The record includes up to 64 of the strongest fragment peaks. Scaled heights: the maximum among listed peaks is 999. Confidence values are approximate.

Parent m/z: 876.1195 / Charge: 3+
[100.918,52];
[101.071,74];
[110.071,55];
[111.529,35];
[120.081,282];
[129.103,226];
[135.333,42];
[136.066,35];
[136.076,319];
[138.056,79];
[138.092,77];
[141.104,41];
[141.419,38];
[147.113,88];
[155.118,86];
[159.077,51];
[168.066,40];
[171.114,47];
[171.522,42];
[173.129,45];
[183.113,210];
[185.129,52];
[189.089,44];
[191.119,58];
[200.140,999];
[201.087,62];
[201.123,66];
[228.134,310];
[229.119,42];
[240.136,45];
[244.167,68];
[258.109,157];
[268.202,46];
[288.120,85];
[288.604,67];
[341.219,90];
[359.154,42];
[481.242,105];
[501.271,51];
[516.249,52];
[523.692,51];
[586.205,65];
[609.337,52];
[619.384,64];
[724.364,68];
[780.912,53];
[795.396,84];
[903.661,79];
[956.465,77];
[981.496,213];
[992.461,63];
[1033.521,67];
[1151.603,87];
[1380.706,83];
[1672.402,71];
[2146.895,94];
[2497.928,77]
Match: NLLDGLTGEAVYTQGISVADKYGNK
Probability: 90%
Modified residues: none | Monoisotopic mass: 2625.3286 Da | Share of listed intensity explained: 63% | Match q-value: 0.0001 | Protein match: Glucose/galactose-binding lipoprotein (HMPREF9195_01199, A0AA87NS62)
Fragment assignments: 101.071: immonium Q, 129.103: y1-H2O, 136.076: immonium Y, 147.113: y1, 159.077: internal-TG, 171.114: internal-GL, 173.129: internal-IS-CO, 183.113: internal-IS-H2O, 200.140: a2, 201.087: internal-EA, 201.123: internal-IS, 228.134: b2, 229.119: internal-LD, 258.109: internal-GEA, 288.120: internal-TGE, 341.219: b3, 359.154: internal-TGEA, 481.242: y4, 609.337: y5, 724.364: y6, 795.396: y7, 981.496: y9, 1151.603: y11, 1380.706: y13

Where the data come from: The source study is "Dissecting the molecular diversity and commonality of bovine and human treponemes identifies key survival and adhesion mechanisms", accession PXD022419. Experimental condition: material: cell pellet. The proteins were cleaved with trypsin. Spectra from Q Exactive.